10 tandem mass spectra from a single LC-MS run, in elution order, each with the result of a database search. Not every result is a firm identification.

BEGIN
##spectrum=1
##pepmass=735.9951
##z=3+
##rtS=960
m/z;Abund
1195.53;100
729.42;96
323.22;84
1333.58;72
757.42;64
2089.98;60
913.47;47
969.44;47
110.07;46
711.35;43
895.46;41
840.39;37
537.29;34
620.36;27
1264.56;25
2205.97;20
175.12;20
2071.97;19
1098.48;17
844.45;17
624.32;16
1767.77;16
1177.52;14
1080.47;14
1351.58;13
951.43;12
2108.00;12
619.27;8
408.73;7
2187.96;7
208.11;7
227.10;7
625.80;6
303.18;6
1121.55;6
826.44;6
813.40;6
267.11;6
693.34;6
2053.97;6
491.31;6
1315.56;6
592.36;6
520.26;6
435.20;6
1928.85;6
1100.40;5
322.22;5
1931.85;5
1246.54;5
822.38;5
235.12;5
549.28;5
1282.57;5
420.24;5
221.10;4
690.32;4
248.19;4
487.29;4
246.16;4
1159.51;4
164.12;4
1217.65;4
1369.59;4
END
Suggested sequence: [+304.2071]-VSEHSS[+79.9663]PEEESSPHQR
Match confidence: 0.99
Matched intensity: 64% | Bond coverage: 13 of 15 | Protein match: Protein phosphatase 1 regulatory subunit 1B (Ppp1r1b, Q6J4I0) | Species: Rattus norvegicus | Stretches of unproven order: V1-S2, P13-H14
Peak assignments: 175.12 y(1) | 303.18 y(2) | 537.29 y(4) | 624.32 y(5) | 711.35 y(6) | 840.39 y(7) | 969.44 y(8) | 1098.48 y(9) | 1195.53 y(10) | 491.31 b(2) | 620.36 b(3) | 757.42 b(4) | 844.45 b(5) | 619.27 b(8)++ | 520.26 y(4)-NH3 | 693.34 y(6)-H2O | 822.38 y(7)-H2O | 951.43 y(8)-H2O | 1080.47 y(9)-H2O | 1177.52 y(10)-H2O | 1264.56 y(11)-H3PO4 | 1351.58 y(12)-H3PO4 | 826.44 b(5)-H2O | 913.47 b(6)-H3PO4 | 592.36 a(3) | 729.42 a(4) | 2205.97 precursor | 227.10 int PE | 235.12 int PH | 267.11 int EH | 110.07 immonium H

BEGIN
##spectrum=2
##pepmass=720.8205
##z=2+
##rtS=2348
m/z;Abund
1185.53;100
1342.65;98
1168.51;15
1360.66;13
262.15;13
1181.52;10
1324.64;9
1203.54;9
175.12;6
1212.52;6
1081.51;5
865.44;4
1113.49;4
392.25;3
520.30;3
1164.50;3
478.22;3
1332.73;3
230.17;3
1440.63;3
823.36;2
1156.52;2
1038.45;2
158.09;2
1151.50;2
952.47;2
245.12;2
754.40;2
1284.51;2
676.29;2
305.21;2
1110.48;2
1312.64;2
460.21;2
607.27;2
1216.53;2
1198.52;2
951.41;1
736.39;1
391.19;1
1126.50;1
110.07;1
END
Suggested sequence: [+304.2071]-SQFS[+79.9663]ESESR
Match confidence: 0.95
Next best: [+304.2071]-SQFSES[+79.9663]ESR, 0.05
Matched intensity: 17% | Bond coverage: 7 of 8 | Stretches of unproven order: F3-S4
Peak assignments for the first candidate: 175.12 y(1) | 262.15 y(2) | 391.19 y(3) | 478.22 y(4) | 607.27 y(5) | 392.25 b(1) | 520.30 b(2) | 158.09 y(1)-NH3 | 245.12 y(2)-NH3 | 460.21 y(4)-H2O | 676.29 y(6)-H3PO4 | 823.36 y(7)-H3PO4 | 951.41 y(8)-H3PO4 | 736.39 b(4)-H3PO4 | 865.44 b(5)-H3PO4 | 952.47 b(6)-H3PO4 | 1081.51 b(7)-H3PO4 | 1440.63 precursor | 305.21 cleaved tag

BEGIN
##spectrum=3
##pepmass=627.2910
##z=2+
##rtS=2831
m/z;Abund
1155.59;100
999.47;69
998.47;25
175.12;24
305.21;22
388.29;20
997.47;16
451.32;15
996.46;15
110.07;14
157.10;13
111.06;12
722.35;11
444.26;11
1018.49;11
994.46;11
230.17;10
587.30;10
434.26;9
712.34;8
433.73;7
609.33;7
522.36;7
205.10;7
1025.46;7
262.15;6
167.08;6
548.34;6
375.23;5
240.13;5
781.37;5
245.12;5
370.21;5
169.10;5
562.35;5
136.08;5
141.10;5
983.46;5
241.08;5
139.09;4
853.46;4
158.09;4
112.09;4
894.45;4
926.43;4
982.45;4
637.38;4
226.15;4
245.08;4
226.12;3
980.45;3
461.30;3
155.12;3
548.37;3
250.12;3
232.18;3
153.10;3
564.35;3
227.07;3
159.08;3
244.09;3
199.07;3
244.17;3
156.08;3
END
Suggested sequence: [+304.2071]-EYDS[+79.9663]ISR
Match confidence: 0.98
Matched intensity: 20% | Bond coverage: 5 of 6 | Protein match: Alpha-soluble NSF attachment protein (Napa, P54921) | Species: Rattus norvegicus | Stretches of unproven order: Y2-D3
Peak assignments: 175.12 y(1) | 262.15 y(2) | 375.23 y(3) | 434.26 b(1) | 712.34 b(3) | 158.09 y(1)-NH3 | 245.12 y(2)-NH3 | 444.26 y(4)-H3PO4 | 722.35 y(6)-H3PO4 | 781.37 b(4)-H3PO4 | 894.45 b(5)-H3PO4 | 112.09 immonium R-NH3 | 136.08 immonium Y | 305.21 cleaved tag

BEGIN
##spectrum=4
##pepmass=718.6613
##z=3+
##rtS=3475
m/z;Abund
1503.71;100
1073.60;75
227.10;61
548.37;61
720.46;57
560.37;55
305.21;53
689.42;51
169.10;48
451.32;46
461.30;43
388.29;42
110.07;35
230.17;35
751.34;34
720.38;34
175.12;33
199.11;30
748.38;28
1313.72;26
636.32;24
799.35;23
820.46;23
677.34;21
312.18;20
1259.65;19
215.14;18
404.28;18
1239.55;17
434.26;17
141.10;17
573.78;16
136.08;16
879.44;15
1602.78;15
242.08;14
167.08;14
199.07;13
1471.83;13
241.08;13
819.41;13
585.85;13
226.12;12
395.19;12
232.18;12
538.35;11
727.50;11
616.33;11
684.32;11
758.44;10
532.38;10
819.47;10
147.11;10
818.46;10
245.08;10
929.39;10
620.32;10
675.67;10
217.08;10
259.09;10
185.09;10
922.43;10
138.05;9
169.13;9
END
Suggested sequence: [+304.2071]-VGVEELS[+79.9663]EEDQNEHR
Match confidence: 0.99
Matched intensity: 22% | Bond coverage: 7 of 14 | Protein match: Sodium/hydrogen exchanger (Slc9a7, A0ABK0LXD6) | Species: Rattus norvegicus | Stretches of unproven order: L6-E13
Peak assignments: 175.12 y(1) | 312.18 y(2) | 404.28 b(1) | 461.30 b(2) | 560.37 b(3) | 689.42 b(4) | 818.46 b(5) | 532.38 a(3) | 110.07 immonium H | 305.21 cleaved tag | 819.47 b(5) M+1

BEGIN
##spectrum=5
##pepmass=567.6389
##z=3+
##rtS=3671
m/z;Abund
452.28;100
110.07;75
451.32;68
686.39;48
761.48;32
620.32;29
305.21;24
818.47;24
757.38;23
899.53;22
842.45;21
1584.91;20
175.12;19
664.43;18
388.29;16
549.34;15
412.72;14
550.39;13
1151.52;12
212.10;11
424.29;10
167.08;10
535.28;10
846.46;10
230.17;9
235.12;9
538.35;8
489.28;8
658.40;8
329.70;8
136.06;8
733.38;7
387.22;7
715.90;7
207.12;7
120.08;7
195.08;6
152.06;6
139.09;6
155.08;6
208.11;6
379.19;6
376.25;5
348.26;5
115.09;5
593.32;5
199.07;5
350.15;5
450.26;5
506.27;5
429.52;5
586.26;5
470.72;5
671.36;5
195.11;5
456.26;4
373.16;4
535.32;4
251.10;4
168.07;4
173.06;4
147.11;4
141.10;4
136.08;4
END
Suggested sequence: [+304.2071]-FPHSS[+79.9663]PNVK[+304.2071]
Match confidence: 0.95
Matched intensity: 56% | Bond coverage: 8 of 8 | Stretches of unproven order: none
Peak assignments: 451.32 y(1) | 550.39 y(2) | 664.43 y(3) | 761.48 y(4) | 452.28 b(1) | 549.34 b(2) | 686.39 b(3) | 387.22 b(4)++ | 470.72 b(5)++ | 1151.52 b(7) | 842.45 b(5)-H3PO4 | 424.29 a(1) | 658.40 a(3) | 207.12 int PH-CO | 212.10 int PN | 235.12 int PH | 110.07 immonium H | 120.08 immonium F | 305.21 cleaved tag

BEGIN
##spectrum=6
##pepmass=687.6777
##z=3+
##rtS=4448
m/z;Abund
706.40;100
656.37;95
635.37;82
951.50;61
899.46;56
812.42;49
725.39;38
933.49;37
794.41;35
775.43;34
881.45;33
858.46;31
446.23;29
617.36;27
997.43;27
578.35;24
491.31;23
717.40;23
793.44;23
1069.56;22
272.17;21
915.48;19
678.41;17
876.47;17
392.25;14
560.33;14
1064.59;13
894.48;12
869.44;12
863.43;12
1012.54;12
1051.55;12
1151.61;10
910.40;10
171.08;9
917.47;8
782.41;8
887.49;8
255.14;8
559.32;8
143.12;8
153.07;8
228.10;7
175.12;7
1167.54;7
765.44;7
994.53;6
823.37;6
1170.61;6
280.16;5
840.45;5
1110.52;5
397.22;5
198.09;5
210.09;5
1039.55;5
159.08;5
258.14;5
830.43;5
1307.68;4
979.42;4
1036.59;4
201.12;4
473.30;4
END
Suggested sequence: [+304.2071]-SVSGASTGLSSS[+79.9663]PLSSPR
Match confidence: 0.99
Matched intensity: 78% | Bond coverage: 16 of 17 | Stretches of unproven order: none
Peak assignments: 175.12 y(1) | 272.17 y(2) | 446.23 y(4) | 559.32 y(5) | 280.16 y(5)++ | 656.37 y(6) | 823.37 y(7) | 910.40 y(8) | 997.43 y(9) | 1110.52 y(10) | 1167.54 y(11) | 392.25 b(1) | 491.31 b(2) | 578.35 b(3) | 635.37 b(4) | 706.40 b(5) | 793.44 b(6) | 894.48 b(7) | 951.50 b(8) | 1064.59 b(9) | 1151.61 b(10) | 255.14 y(2)-NH3 | 725.39 y(7)-H3PO4 | 812.42 y(8)-H3PO4 | 899.46 y(9)-H3PO4 | 979.42 y(9)-H2O | 1012.54 y(10)-H3PO4 | 1069.56 y(11)-H3PO4 | 1170.61 y(12)-H3PO4 | 473.30 b(2)-H2O | 560.33 b(3)-H2O | 617.36 b(4)-H2O | 775.43 b(6)-H2O | 876.47 b(7)-H2O | 933.49 b(8)-H2O | 1307.68 b(12)-H3PO4 | 678.41 a(5) | 765.44 a(6) | 1036.59 a(9) | 159.08 int AS | 201.12 int LS | 258.14 int GLS

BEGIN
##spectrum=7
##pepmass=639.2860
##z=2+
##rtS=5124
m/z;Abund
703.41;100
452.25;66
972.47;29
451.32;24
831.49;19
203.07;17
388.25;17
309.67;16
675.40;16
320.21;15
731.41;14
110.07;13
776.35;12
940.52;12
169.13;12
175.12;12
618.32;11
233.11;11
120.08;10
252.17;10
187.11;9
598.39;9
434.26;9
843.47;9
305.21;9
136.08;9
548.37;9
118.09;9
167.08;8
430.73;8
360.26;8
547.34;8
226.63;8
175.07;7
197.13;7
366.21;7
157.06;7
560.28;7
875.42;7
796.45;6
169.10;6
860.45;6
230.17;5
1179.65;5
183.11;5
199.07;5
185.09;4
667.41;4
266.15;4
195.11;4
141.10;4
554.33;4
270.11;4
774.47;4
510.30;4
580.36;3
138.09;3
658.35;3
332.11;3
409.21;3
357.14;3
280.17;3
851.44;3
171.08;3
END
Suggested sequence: [+304.2071]-M[+15.9949]PS[+79.9663]IESDV
Match confidence: 0.99
Matched intensity: 18% | Bond coverage: 3 of 7 | Protein match: Glutamate receptor ionotropic, NMDA 2A (Grin2a, Q00959) | Species: Rattus norvegicus | Stretches of unproven order: P2-S6
Peak assignments: 118.09 y(1) | 233.11 y(2) | 452.25 b(1) | 618.32 b(3)-H3PO4 | 731.41 b(4)-H3PO4 | 860.45 b(5)-H3PO4 | 305.21 cleaved tag
Likely co-fragmented peptide: [+304.2071]-ELQVGIPVTDEAGQR [z=3] - 175.12 y(1) | 547.34 b(2) | 560.28 y(5) | 675.40 b(3) | 774.47 b(4) | 776.35 y(7) | 831.49 b(5) | 875.42 y(8) | 972.47 y(9)

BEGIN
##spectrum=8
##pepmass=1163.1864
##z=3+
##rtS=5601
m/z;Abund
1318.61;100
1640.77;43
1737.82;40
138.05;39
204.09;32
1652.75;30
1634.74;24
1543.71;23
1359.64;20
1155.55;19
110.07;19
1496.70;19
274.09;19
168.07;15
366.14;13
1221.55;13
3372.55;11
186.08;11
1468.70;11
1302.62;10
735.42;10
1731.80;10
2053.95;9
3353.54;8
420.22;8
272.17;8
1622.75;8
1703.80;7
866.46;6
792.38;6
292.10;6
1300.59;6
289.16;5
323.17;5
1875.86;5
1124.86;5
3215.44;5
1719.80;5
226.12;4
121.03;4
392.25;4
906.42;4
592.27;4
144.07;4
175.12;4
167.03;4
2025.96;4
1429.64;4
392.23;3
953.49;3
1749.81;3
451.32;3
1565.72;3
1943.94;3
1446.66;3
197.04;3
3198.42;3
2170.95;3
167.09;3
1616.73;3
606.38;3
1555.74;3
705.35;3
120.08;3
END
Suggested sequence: [+304.2071]-SLTEMSSDFGHSS[+79.9663]PPPQPPSMNSLSSENR
Match confidence: 0.90
Next best: [+304.2071]-SLTEMSSDFGHS[+79.9663]SPPPQPPSMNSLSSENR, 0.05
Matched intensity: 63% | Bond coverage: 21 of 28 | Protein match: Ubiquitin carboxyl-terminal hydrolase CYLD (Cyld, Q66H62) | Species: Rattus norvegicus | Stretches of unproven order: L2-T3, S7-D8, S12-S13, P19-M21, S25-E27
Peak assignments for the first candidate: 175.12 y(1) | 289.16 y(2) | 592.27 y(5) | 705.35 y(6) | 792.38 y(7) | 906.42 y(8) | 1221.55 y(11) | 1318.61 y(12) | 1446.66 y(13) | 1543.71 y(14) | 1640.77 y(15) | 1737.82 y(16) | 392.25 b(1) | 606.38 b(3) | 735.42 b(4) | 866.46 b(5) | 953.49 b(6) | 1155.55 b(8) | 1302.62 b(9) | 1359.64 b(10) | 1496.70 b(11) | 1300.59 y(12)-H2O | 1429.64 y(13)-NH3 | 1622.75 y(15)-H2O | 1719.80 y(16)-H2O | 1565.72 b(12)-H2O | 1652.75 b(13)-H3PO4 | 1749.81 b(14)-H3PO4 | 3215.44 b(28)-H3PO4 | 1468.70 a(11) | 226.12 int PQ | 323.17 int PPQ | 420.22 int PPPQ | 110.07 immonium H | 120.08 immonium F

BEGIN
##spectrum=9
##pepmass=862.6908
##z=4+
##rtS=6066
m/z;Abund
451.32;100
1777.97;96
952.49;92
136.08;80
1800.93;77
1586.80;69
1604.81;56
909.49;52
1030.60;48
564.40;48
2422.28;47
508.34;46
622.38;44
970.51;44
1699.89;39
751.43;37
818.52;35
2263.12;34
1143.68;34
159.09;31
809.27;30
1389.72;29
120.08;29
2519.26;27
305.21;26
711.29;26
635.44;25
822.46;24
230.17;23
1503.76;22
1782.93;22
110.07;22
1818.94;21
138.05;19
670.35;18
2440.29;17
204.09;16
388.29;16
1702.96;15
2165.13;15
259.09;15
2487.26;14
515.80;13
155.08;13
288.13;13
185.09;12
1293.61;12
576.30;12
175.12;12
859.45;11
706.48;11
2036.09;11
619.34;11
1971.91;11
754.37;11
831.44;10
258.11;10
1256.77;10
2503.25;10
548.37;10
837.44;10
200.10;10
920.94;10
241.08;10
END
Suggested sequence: [+304.2071]-RQS[+79.9663]LTPPPQNTITWEEYISAENGK[+304.2071]
Match confidence: 0.65
Next best: [+304.2071]-RQSLT[+79.9663]PPPQNTITWEEYISAENGK[+304.2071], 0.30
Peak assignments for the first candidate: 451.32 y(1) | 508.34 y(2) | 622.38 y(3) | 751.43 y(4) | 822.46 y(5) | 909.49 y(6) | 970.51 b(5) | 1389.72 b(9) | 1503.76 b(10) | 1604.81 b(11) | 859.45 b(12)++ | 1818.94 b(13) | 2263.12 b(16) | 952.49 b(5)-H2O | 1586.80 b(11)-H2O | 1699.89 b(12)-H2O | 1800.93 b(13)-H2O | 2036.09 b(15)-H3PO4 | 2165.13 b(16)-H3PO4 | 241.08 int EE-H2O | 259.09 int EE | 288.13 int TW | 136.08 immonium Y | 159.09 immonium W | 305.21 cleaved tag

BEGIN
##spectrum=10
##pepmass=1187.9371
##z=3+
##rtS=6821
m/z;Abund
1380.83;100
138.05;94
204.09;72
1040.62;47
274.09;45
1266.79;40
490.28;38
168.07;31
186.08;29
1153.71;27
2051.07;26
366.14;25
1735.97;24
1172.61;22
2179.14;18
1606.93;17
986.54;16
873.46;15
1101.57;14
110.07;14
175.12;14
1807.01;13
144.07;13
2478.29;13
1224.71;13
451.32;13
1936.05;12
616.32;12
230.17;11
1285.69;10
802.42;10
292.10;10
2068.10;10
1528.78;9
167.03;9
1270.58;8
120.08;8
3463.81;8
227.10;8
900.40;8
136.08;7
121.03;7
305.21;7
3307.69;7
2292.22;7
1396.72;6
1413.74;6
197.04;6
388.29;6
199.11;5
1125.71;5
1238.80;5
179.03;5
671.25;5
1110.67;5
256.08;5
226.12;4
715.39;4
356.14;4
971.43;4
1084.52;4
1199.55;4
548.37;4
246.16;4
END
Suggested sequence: [+304.2071]-SK[+304.2071]TDLLNPEEAEDQLADIASVGS[+79.9663]PFAR
Match confidence: 0.99
Matched intensity: 56% | Bond coverage: 18 of 26 | Protein match: Voltage-dependent P/Q-type calcium channel subunit alpha-1A (Cacna1a, P54282) | Species: Rattus norvegicus | Stretches of unproven order: S1-D4, P8-E9, S20-S23, P24-F25
Peak assignments: 175.12 y(1) | 246.16 y(2) | 490.28 y(4) | 900.40 y(8) | 971.43 y(9) | 1084.52 y(10) | 1199.55 y(11) | 1270.58 y(12) | 1040.62 b(4) | 1153.71 b(5) | 1266.79 b(6) | 1380.83 b(7) | 1606.93 b(9) | 1735.97 b(10) | 1807.01 b(11) | 1936.05 b(12) | 2051.07 b(13) | 2179.14 b(14) | 2292.22 b(15) | 2478.29 b(17) | 616.32 y(6)-H3PO4 | 715.39 y(7)-H3PO4 | 802.42 y(8)-H3PO4 | 873.46 y(9)-H3PO4 | 986.54 y(10)-H3PO4 | 1101.57 y(11)-H3PO4 | 1172.61 y(12)-H3PO4 | 1285.69 y(13)-H3PO4 | 1413.74 y(14)-H3PO4 | 1528.78 y(15)-H3PO4 | 1125.71 a(5) | 1238.80 a(6) | 199.11 int PE-CO | 227.10 int PE | 356.14 int PEE | 671.25 int PEEAED | 120.08 immonium F | 305.21 cleaved tag

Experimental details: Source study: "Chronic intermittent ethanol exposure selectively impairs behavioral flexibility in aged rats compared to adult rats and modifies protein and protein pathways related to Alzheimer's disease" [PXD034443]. The sample comes from Rattus norvegicus. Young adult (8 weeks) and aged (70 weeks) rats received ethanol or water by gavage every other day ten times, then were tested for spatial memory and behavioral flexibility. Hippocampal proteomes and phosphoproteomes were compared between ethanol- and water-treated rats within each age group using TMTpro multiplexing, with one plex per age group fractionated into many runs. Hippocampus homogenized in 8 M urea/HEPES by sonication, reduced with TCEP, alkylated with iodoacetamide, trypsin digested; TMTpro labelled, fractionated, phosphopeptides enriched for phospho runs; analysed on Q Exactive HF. Proteins were digested with trypsin. The mass spectrometer was Q Exactive HF.